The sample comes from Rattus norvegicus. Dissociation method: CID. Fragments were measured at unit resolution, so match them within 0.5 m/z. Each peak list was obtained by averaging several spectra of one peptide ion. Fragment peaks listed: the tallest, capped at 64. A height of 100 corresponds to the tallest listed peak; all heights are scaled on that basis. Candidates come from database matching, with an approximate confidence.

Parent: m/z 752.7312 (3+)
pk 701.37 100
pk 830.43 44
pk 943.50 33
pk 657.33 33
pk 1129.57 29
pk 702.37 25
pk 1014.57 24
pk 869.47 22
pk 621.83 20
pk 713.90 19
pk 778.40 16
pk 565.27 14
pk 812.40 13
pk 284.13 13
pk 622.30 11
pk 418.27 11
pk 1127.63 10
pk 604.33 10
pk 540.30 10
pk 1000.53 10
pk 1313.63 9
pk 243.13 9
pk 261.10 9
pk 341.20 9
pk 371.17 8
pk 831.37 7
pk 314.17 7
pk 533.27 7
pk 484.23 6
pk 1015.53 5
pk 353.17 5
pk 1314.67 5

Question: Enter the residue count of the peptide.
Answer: Its length is 21 residues.

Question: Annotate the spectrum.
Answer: 418.27 [y4], 533.27 [y5], 604.33 [y6], 701.37 [y7], 830.43 [y8], 943.50 [y9], 1014.57 [y10], 1127.63 [y11], 341.20 [b3], 540.30 [b5], 869.47 [b8], 1000.53 [b9], 1129.57 [b10], 565.27 [b10^2+], 621.83 [b11^2+], 1313.63 [b12], 657.33 [b12^2+], 713.90 [b13^2+], 778.40 [b14^2+], 314.17 [y3-NH3], 812.40 [y8-H2O], 702.37 [y7 iso1], 831.37 [y8 iso1], 1015.53 [y10 iso1], 1314.67 [b12 iso1]

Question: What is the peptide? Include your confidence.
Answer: VLQAQDTLMELALEPADSLAK (near certain, 99%)

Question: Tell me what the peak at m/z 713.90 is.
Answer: It is b13^2+ at m/z 713.90: the first 13 residues (VLQAQDTLMELAL), charge 2+.

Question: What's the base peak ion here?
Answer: Peak m/z 701.37 -> y7: the last 7 residues (PADSLAK), charge 1+.